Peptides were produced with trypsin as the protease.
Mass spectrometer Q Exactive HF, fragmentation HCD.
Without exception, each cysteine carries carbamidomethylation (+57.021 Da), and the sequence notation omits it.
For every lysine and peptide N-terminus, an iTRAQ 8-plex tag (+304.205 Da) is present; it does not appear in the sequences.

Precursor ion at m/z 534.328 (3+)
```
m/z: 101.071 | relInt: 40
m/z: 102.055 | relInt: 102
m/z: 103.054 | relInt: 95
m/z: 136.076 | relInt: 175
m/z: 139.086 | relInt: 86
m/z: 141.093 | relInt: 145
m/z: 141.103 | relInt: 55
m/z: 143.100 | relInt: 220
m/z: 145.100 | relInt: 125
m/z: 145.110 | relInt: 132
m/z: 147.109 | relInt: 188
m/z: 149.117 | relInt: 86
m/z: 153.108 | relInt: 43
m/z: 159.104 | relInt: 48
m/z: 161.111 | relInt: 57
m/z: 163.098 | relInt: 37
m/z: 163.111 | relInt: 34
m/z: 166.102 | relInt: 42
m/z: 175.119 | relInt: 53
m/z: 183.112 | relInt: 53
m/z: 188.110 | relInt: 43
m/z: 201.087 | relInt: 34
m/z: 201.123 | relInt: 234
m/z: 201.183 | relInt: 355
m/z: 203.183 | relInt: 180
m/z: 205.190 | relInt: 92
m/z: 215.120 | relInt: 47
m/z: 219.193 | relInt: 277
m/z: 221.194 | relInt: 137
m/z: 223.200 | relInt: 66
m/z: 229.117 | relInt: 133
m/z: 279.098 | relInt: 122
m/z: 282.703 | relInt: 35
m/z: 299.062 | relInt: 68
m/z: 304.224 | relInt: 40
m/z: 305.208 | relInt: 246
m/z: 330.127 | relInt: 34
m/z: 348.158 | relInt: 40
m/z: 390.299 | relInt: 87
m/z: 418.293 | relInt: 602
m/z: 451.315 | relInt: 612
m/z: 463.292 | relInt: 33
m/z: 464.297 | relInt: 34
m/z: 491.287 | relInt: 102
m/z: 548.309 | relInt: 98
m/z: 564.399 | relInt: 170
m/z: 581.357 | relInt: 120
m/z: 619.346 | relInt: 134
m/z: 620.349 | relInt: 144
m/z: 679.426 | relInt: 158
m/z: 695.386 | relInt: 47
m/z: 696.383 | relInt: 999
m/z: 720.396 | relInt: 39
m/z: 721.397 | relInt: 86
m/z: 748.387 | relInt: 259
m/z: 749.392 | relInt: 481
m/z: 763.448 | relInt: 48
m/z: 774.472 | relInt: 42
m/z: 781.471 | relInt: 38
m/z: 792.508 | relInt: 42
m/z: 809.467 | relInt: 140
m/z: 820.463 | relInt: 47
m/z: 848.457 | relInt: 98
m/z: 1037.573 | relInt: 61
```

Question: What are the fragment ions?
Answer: 451.315 = y1; 564.399 = y2; 282.703 = y2 2+; 679.426 = y3; 792.508 = y4; 418.293 = b1; 581.357 = b2; 696.383 = b3; 809.467 = b4; 1037.573 = b6; 390.299 = a1; 781.471 = a4; 136.076 = immonium Y; 305.208 = intact tag

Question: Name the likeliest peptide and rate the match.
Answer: IYDILDIK
Chance of being right: 99%
Other candidates: none in contention

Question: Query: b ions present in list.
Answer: b1, b2, b3, b4 and b6.

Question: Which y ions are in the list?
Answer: y1, y2, y3 and y4.

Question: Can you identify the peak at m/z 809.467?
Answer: m/z 809.467 is due to b4, that is, the first 4 residues (IYDI), charge 1+.

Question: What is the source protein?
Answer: Arginine--tRNA ligase (argS, B0JLI8), residues 249 to 256.